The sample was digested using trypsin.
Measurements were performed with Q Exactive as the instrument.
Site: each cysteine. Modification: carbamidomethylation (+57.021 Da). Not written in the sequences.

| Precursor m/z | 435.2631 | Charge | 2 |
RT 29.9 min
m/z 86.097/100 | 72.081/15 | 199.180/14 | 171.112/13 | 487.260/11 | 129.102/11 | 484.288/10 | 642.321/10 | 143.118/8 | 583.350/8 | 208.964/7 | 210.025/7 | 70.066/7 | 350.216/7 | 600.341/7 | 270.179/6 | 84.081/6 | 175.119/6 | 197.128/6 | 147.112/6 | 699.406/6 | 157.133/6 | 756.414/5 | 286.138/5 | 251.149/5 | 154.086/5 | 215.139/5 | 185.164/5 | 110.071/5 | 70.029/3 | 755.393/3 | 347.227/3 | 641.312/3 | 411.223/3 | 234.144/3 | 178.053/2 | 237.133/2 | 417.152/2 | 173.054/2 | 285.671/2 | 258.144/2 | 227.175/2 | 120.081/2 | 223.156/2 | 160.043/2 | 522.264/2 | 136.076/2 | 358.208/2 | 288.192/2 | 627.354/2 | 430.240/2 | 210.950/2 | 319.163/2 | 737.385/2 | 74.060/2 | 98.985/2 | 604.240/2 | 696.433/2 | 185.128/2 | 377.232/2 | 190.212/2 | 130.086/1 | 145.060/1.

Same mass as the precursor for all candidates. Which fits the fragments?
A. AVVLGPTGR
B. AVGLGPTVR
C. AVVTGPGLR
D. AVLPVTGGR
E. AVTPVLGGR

A, peptide AVVLGPTGR.

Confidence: 0.98
Assignments:
m/z 86.097: imm L/I
m/z 72.081: imm V
m/z 171.112: b2
m/z 487.260: y5
m/z 143.118: a2
m/z 70.066: imm P
m/z 350.216: y7²⁺
m/z 600.341: y6
m/z 270.179: b3
m/z 175.119: y1
m/z 699.406: y7
m/z 430.240: y4
m/z 74.060: imm T